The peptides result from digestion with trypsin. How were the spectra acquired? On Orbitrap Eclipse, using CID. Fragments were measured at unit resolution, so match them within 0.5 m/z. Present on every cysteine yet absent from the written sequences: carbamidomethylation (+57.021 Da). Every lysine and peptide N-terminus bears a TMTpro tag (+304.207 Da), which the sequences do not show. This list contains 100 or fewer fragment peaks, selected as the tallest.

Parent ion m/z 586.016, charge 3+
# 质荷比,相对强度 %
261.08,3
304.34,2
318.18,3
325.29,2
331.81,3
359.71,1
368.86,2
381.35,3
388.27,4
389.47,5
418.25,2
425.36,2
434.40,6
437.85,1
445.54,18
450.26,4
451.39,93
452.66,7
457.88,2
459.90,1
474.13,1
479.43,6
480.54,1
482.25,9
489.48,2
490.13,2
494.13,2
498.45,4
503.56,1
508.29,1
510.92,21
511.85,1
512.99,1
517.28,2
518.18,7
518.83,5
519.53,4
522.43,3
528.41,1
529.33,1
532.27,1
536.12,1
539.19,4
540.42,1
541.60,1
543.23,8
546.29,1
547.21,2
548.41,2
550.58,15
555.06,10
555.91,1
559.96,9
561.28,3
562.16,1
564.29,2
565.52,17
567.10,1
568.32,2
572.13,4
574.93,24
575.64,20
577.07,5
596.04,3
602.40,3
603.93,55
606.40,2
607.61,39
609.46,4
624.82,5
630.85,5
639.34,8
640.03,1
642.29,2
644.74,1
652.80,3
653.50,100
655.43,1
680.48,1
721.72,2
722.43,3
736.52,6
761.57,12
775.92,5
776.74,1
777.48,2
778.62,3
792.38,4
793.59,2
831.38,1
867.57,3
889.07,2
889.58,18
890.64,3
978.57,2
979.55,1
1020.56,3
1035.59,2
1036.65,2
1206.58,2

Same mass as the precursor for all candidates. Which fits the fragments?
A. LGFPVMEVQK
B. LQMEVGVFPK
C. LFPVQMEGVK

Answer: C

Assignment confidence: 99%
Fragment annotation:
ion	m/z
b5++	445.54
y1	451.39
y6++	498.45
b6++	510.92
y2	550.58
b2	565.52
b7++	575.64
b8++	603.93
y3	607.61
b9++	653.50
y4	736.52
b4	761.57
y5	867.57
b5	889.58
b5 M+1	890.64